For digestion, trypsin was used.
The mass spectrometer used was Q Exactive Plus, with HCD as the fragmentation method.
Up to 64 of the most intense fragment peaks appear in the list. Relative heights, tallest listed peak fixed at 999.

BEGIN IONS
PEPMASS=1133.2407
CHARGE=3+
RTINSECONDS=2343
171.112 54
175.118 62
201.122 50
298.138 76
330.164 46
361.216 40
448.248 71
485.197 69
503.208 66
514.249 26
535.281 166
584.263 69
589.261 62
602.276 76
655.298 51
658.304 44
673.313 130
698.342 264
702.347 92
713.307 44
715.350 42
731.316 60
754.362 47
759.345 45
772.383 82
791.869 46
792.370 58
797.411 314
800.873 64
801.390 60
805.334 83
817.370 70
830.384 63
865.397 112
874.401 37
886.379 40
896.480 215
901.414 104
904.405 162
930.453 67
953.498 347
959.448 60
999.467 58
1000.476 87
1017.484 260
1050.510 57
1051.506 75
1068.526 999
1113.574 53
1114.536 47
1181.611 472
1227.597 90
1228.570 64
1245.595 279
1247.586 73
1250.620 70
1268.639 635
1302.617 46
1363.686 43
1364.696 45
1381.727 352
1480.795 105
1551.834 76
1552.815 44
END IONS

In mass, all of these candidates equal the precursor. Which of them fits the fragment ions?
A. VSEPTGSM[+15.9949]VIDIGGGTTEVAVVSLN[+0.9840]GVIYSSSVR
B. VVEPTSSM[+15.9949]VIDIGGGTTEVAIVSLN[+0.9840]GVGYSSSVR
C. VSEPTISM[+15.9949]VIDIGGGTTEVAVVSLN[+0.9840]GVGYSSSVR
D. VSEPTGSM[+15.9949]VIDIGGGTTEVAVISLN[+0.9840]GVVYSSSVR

D, VSEPTGSM[+15.9949]VIDIGGGTTEVAVISLN[+0.9840]GVVYSSSVR. b and y ions matched to peaks: 15 for A, 5 for B, 6 for C and 21 for D.

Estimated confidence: 99%
Peaks accounted for:
y1	175.118
y3	361.216
y4	448.248
y5	535.281
y6	698.342
y7	797.411
y8	896.480
y9	953.498
y10	1068.526
y11	1181.611
y12	1268.639
y13	1381.727
y14	1480.795
y15	1551.834
b5	514.249
b7	658.304
b8	805.334
b9	904.405
b10	1017.484
b12	1245.595
b13	1302.617
y10-H2O	1050.510
y10-NH3	1051.506
y12-H2O	1250.620
y13-NH3	1364.696
b3-H2O	298.138
b10-H2O	999.467
b12-H2O	1227.597
IG internal	171.112
IS internal	201.122
TEV internal	330.164
PTGSM[+15.9949]V internal	589.261